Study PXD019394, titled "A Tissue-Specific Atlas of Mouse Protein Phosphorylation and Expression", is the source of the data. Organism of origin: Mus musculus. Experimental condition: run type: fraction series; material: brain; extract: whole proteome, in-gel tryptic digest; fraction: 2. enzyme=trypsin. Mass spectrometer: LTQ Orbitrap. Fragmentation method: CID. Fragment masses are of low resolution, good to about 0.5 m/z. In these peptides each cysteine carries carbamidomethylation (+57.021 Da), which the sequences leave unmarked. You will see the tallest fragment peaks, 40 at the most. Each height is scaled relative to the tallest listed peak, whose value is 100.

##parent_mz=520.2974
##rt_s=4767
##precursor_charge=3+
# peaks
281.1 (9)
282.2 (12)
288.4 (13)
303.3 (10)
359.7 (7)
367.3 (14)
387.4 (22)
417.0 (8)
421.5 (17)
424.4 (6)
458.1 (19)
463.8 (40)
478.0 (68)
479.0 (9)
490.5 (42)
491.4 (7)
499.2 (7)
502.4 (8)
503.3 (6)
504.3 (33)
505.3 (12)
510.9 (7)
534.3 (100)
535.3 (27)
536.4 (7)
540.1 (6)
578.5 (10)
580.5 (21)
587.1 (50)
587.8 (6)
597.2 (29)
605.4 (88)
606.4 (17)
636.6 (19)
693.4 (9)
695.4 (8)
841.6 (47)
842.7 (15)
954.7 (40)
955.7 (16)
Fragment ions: 288.4 (y2) | 303.3 (y5(2+)) | 367.3 (b4) | 387.4 (y3) | 417.0 (y7(2+)) | 421.5 (b9(2+)) | 424.4 (b5) | 478.0 (b10(2+)) | 490.5 (y8(2+)) | 534.3 (y4) | 535.3 (y4 13C) | 540.1 (y9(2+)) | 580.5 (b7) | 587.1 (b12(2+)) | 597.2 (y11(2+)) | 605.4 (y5) | 606.4 (y5 13C) | 636.6 (b13(2+)) | 693.4 (b14(2+)) | 695.4 (y13(2+)) | 841.6 (b9) | 842.7 (b9 13C) | 954.7 (b10) | 955.7 (b10 13C)
Call: LGPVGGVFNLAM(ox)VLR (secure)
Modified residues: oxidation on M12
Calculated monoisotopic mass: 1557.8701 Da
Share of listed intensity explained: 78%
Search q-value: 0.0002
From protein: Fatty acid synthase (Fasn, P19096)
Organism: Mus musculus
Observed mass: 1557.870 Da